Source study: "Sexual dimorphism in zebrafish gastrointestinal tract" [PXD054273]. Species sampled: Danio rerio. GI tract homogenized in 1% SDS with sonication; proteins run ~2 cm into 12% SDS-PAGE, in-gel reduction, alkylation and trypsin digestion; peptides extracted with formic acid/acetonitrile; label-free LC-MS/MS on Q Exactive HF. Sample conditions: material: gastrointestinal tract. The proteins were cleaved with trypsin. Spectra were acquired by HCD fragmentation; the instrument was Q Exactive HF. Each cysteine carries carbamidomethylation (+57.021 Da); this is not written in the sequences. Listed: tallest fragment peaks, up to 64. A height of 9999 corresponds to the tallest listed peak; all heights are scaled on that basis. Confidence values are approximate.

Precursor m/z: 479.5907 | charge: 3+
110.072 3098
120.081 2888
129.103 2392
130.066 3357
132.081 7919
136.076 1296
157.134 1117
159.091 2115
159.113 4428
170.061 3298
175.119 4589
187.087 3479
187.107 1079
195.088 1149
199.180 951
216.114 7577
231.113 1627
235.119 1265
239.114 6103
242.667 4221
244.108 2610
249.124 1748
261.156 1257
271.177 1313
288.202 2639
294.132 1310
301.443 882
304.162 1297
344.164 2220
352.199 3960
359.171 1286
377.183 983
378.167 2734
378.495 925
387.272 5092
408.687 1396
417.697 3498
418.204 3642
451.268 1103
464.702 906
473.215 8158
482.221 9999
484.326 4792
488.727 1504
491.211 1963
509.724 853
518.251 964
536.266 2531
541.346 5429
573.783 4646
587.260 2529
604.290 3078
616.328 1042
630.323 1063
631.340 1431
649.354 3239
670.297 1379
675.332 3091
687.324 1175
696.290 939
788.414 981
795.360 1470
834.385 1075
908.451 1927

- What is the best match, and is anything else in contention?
  HPMGLIIALDDNK
How sure: 99%

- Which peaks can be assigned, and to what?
  y2 at 261.16, y4 at 491.21, y5 at 604.29, y6 at 675.33, y7 at 788.41, b2 at 235.12, b5 at 536.27, b6 at 649.35, y1-H2O at 129.10, y5-NH3 at 587.26, b5-H2O at 518.25, b6-H2O at 631.34, imm(H) at 110.07
Likely interfering peptide: THIVGSDEHLGILGPVIR (4+, m/z 479.02): y1 at 175.12, b2 at 239.11, y2 at 288.20, b3 at 352.20, y3 at 387.27, b4 at 451.27, y4 at 484.33, y5 at 541.35